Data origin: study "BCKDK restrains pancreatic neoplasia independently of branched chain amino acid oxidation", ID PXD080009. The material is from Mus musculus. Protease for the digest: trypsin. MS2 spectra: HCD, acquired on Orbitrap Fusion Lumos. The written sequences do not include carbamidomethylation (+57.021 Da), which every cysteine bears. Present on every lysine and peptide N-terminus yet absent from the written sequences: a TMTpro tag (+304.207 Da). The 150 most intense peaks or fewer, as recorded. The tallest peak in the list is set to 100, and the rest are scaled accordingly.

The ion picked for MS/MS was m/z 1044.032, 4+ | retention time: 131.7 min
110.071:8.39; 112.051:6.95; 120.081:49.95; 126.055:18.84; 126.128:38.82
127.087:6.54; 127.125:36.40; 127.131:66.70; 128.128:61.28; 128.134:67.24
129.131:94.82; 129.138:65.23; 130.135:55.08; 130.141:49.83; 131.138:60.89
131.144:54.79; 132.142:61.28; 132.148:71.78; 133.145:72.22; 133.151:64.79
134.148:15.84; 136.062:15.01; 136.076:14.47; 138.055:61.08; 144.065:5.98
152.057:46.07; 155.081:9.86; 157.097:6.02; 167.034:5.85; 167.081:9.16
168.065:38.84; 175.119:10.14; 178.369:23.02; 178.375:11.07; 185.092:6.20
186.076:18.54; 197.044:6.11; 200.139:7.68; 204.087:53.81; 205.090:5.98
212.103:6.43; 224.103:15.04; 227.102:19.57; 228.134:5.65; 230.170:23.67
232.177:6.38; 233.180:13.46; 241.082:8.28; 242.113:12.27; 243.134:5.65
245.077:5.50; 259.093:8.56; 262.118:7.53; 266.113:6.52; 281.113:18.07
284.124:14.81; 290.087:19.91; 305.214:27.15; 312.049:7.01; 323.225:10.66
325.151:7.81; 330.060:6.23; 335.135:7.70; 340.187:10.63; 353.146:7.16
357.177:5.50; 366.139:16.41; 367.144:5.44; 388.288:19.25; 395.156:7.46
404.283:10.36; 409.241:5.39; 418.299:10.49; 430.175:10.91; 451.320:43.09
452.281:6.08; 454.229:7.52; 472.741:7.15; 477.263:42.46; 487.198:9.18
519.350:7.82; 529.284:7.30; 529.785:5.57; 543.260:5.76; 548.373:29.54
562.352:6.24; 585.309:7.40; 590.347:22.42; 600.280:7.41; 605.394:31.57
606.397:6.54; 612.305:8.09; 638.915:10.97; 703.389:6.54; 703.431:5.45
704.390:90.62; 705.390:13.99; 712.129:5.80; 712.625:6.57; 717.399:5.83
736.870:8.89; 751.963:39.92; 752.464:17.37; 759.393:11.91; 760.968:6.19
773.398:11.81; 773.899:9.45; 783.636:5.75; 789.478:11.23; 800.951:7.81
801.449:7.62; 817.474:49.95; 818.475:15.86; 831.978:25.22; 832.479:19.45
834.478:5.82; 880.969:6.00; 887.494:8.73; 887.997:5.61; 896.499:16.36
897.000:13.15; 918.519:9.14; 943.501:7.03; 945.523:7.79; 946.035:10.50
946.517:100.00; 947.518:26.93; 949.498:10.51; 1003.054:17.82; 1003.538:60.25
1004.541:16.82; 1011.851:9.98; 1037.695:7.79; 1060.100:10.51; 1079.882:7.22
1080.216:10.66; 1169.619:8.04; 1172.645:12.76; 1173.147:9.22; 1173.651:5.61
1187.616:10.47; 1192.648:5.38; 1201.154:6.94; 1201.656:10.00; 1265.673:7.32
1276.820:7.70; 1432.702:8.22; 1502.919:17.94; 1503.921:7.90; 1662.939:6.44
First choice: GDINIEGPSMNIEGPELNVECPEGS(ph)LKGPK
Probability: 0.99
Chemical formula: C158[13C]21H294N39[15N]6O61PS2
Monoisotopic mass: 4172.0992 Da
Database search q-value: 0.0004
Protein match: AHNAK nucleoprotein (Ahnak, E9Q616)
Taxon: Mus musculus
Neutral mass: 4172.099 Da
Residues the ladder does not order: G1-D2, P8-S9, M10-N11, I12-E20, P22-L26
Annotated peaks: 946.517 [b6] | 129.131 [reporter ion] | 704.390 [b4] | 133.145 [reporter ion] | 132.148 [reporter ion] | 128.134 [reporter ion] | 127.131 [reporter ion] | 129.138 [reporter ion] | 133.151 [reporter ion] | 128.128 [reporter ion] | 132.142 [reporter ion] | 131.138 [reporter ion] | 1003.538 [b7] | 130.135 [reporter ion] | 131.144 [reporter ion] | 817.474 [b5] | 130.141 [reporter ion] | 451.320 [y1] | 477.263 [b2] | 751.963 [y9-H3PO4++] | 126.128 [reporter ion] | 127.125 [reporter ion] | 605.394 [y3] | 548.373 [y2] | 305.214 [tag ion] | 947.518 [b6 13C] | 831.978 [y10-H3PO4++] | 590.347 [b3] | 227.102 [internal PE] | 832.479 [y10-H3PO4++ 13C] | 1502.919 [y9-H3PO4] | 1003.054 [y13-H3PO4++] | 752.464 [y9-H3PO4++ 13C] | 1004.541 [b7 13C] | 896.499 [y11-H3PO4++] | 818.475 [b5 13C] | 134.148 [reporter ion] | 224.103 [internal GPS-H2O] | 284.124 [internal EGP] | 705.390 [b4 13C] | 897.000 [y11-H3PO4++ 13C] | 1172.645 [y16-H3PO4++] | 242.113 [internal GPS] | 789.478 [a5] | 638.915 [y7-H3PO4++] | 430.175 [internal PSMN] | 340.187 [internal PEL] | 946.035 [y12-H3PO4++] | 1187.616 [b9] | 1201.656 [y17-H3PO4++ 13C] | 155.081 [internal GP] | 1173.147 [y16-H3PO4++ 13C] | 167.081 [internal PS-H2O] | 918.519 [a6] | 1432.702 [b11] | 1169.619 [b9-H2O] | 1503.921 [y9-H3PO4 13C] | 519.350 [y4++] | 800.951 [y9++] | 1037.695 [y4] | 1276.820 [y7-H3PO4] | 200.139 [internal IN-CO] | 801.449 [y9++ 13C] | 454.229 [internal PELN] | 1265.673 [y18-H3PO4++] | 1201.154 [y17-H3PO4++] | 127.087 [internal GP-CO] | 606.397 [y3 13C] | 266.113 [internal EGP-H2O] | 1662.939 [y10-H3PO4] | 562.352 [a3] | 185.092 [internal PS] | 157.097 [internal PS-CO] | 880.969 [y10++] | 543.260 [internal PSMNI] | 228.134 [internal IN] | 243.134 [internal IE] | 1173.651 [y16-H3PO4++ 13C2] | 357.177 [internal NIE] | 703.431 [y8-H3PO4++]